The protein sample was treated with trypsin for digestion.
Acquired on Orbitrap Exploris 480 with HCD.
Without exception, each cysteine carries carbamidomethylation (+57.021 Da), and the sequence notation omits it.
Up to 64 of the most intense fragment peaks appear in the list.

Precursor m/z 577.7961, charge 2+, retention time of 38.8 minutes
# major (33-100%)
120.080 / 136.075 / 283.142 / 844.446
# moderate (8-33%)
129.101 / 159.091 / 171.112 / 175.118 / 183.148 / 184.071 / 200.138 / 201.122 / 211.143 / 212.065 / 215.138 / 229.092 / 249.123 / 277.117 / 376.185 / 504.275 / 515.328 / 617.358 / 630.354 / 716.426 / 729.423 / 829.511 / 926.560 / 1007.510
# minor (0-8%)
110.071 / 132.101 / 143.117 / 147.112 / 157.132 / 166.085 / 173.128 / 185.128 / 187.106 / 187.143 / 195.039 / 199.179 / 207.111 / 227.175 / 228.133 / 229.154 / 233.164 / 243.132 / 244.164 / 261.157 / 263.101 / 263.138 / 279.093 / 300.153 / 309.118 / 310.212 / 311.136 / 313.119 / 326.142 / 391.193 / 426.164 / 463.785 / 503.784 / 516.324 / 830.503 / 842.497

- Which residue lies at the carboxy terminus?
  Arginine, i.e. R.

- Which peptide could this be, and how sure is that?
  1) FYDVDNIIR, 0.99

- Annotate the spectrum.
  120.080,imm. F
136.075,imm. Y
844.446,y7
283.142,a2
175.118,y1
729.423,y6
515.328,y4
1007.510,y8
630.354,y5
200.138,int. NI-CO
426.164,b3
199.179,int. II-CO
228.133,int. NI
311.136,b2
227.175,int. II

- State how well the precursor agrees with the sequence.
  Error +0.8 ppm vs. calculated m/z 577.7957.

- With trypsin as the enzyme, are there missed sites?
  None present.

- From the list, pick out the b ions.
  b2 and b3.

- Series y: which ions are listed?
  y1, y4, y5, y6, y7 and y8.